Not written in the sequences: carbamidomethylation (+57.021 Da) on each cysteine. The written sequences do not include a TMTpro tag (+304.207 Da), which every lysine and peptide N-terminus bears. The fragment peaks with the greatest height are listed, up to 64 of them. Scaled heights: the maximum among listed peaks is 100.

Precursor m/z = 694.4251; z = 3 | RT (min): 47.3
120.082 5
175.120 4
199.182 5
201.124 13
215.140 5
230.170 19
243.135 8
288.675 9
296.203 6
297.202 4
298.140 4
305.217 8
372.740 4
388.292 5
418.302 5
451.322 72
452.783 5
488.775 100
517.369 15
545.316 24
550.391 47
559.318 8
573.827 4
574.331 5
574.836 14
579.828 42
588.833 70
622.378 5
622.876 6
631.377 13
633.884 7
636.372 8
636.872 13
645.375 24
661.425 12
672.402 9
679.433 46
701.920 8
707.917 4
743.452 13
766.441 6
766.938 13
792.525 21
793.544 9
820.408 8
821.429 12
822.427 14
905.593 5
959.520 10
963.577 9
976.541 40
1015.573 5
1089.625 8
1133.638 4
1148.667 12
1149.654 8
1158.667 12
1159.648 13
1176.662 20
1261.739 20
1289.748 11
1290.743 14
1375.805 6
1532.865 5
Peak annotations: [(451.322, "y1 +K"), (550.391, "y2 +V"), (679.433, "y3 +E"), (792.525, "y4 +I"), (288.675, "b2^2 +RD"), (976.541, "b6"), (488.775, "b6^2"), (1089.625, "b7 +L"), (545.316, "b7^2"), (1176.662, "b8 +S"), (588.833, "b8^2"), (1289.748, "b9 +L"), (645.375, "b9^2"), (701.920, "b10^2 +I"), (766.441, "b11^2 +E"), (661.425, "y3-H2O"), (1375.805, "y10-NH3"), (559.318, "b2-NH3"), (672.402, "b3-NH3"), (959.520, "b6-NH3"), (579.828, "b8-H2O^2"), (636.372, "b9-H2O^2"), (1148.667, "a8"), (201.124, "internal-LS"), (215.140, "internal-IE-CO"), (243.135, "internal-IE"), (305.217, "intact tag"), (1290.743, "b9+i")]
Proposed sequence: RDLATDLSLIEVK
Match confidence: almost certain
Monoisotopic mass: 2080.2389 Da | Cleavages seen: 8 of 12 | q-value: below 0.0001 | From protein: Microtubule-associated protein 2 (Map2, P20357) | Location: 908-920 | Taxon: Mus musculus

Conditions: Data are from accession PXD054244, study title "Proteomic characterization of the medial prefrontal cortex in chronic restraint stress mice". The specimen is from Mus musculus. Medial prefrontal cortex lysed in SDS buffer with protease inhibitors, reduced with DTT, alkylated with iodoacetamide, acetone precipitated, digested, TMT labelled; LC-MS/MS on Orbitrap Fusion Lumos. Experimental condition: material: medial prefrontal cortex. Enzymatic digestion was performed using trypsin. The peptides were measured on Orbitrap Fusion Lumos.